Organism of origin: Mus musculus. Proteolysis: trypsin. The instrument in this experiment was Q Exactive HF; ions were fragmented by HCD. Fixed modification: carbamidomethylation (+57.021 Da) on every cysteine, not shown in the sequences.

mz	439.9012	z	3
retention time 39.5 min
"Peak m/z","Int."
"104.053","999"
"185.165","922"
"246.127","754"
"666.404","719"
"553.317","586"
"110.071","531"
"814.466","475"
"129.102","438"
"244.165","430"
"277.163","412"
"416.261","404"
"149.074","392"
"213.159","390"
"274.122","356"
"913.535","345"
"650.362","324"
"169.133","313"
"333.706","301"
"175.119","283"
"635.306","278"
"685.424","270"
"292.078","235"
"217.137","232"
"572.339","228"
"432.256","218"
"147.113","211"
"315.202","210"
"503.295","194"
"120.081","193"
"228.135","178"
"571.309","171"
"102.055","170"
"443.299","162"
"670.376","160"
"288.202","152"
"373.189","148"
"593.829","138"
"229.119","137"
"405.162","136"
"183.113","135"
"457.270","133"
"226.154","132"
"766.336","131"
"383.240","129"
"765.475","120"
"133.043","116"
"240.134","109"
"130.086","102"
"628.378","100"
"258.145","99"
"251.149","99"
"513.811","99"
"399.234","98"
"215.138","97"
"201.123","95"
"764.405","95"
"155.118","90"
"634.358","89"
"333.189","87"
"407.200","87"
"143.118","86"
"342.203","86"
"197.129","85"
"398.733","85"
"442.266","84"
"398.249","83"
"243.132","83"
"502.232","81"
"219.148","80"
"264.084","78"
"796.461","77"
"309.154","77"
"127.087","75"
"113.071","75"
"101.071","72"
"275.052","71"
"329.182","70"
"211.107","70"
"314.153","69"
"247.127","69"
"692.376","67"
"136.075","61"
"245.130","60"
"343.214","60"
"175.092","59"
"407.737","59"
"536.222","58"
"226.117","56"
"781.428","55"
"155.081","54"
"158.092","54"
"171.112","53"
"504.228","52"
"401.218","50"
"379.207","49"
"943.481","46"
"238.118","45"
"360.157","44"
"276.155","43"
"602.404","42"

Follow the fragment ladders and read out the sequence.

Precursor neutral mass is 1316.682 Da (m/z 439.9012, charge state 3+).

y ladder, starting at 19.018 for water plus a proton, read from the C-terminus:
y1 147.113: +128.095 = K
y2 244.165: +97.052 = P
y3 315.202: +71.037 = A
y4 443.299: +128.097 = K
y5 572.339: +129.040 = E
y6 685.424: +113.085 = L/I
y7 814.466: +129.042 = E
y8 913.535: +99.069 = V
Last y -> MH+ (whole peptide): 404.15 = residues left unassigned

Starting from a proton (1.007), the b series reads from the N-terminus:
b2 292.078: +291.071 = tentatively C(+57.02) + M, order unknown
b3 405.162: +113.084 = L/I
b4 504.228: +99.066 = V

These steps get as far as <291.071>LVELEKAPK, leaving the gaps open. Any L could be I.

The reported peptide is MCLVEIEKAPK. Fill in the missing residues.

291.071 = MC(+57.02) (calculated 291.071)
The peptide's calculated mass is 1316.683 Da.

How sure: firm, 99%
Annotation: 147.113 is y1, 244.165 is y2, 315.202 is y3, 443.299 is y4, 572.339 is y5, 685.424 is y6, 343.214 is y6(2+), 814.466 is y7, 407.737 is y7(2+), 913.535 is y8, 457.270 is y8(2+), 513.811 is y9(2+), 593.829 is y10(2+), 292.078 is b2, 405.162 is b3, 504.228 is b4, 129.102 is y1-H2O, 130.086 is y1-NH3, 226.154 is y2-H2O, 796.461 is y7-H2O, 398.733 is y7-H2O(2+), 264.084 is a2, 329.182 is int EKA, 342.203 is int LVE, 373.189 is int CLV, 442.266 is int IEKA, 502.232 is int CLVE, 102.055 is imm E, 104.053 is imm M, 133.043 is imm C(cam)